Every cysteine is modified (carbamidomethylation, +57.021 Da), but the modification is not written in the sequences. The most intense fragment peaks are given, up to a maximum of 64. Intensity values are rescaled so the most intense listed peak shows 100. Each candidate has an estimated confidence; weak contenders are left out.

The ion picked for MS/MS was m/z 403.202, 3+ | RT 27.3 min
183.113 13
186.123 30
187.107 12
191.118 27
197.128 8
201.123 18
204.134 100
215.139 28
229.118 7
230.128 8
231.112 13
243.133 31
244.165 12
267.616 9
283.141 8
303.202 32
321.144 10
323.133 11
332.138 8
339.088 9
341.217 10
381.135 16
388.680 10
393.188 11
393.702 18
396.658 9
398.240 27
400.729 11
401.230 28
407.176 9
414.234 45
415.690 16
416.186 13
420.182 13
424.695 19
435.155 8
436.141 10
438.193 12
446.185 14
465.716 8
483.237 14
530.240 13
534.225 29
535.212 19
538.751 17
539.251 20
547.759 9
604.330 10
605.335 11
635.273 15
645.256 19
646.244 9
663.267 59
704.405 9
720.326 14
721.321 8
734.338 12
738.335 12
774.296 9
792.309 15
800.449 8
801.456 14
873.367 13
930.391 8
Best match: IEVQPGQEVGK and an aluminium ion in place of three protons (+23.958 Da), position not fixed by the fragments (0.90)
Protein's organism: Chaetomium thermophilum; Neutral mass: 1206.584 Da
Matched peaks: 186.123 = y2-18 | 187.107 = y2-17 | 204.134 = y2 | 215.139 = a2 | 243.133 = b2 | 283.141 = internal QPG | 303.202 = y3 | 321.144 = y6(2+) | 339.088 = internal GQE[Cation:Al] | 381.135 = internal QE[Cation:Al]V | 424.695 = y8-18(2+) | 436.141 = internal PGQE[Cation:Al] | 438.193 = y4-18 | 483.237 = y9(2+) | 535.212 = internal PGQE[Cation:Al]V | 538.751 = y10-18(2+) | 539.251 = y10-18(2+) isotope | 547.759 = y10(2+) | 720.326 = y7-18 | 738.335 = y7

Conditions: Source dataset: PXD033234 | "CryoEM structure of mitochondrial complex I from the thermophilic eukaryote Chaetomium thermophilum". The sample was taken from Thermochaetoides thermophila. Recorded for this sample: material: purified mitochondrial complex I. For digestion, trypsin was used. The spectra come from Orbitrap Fusion Lumos, and fragmentation was by HCD.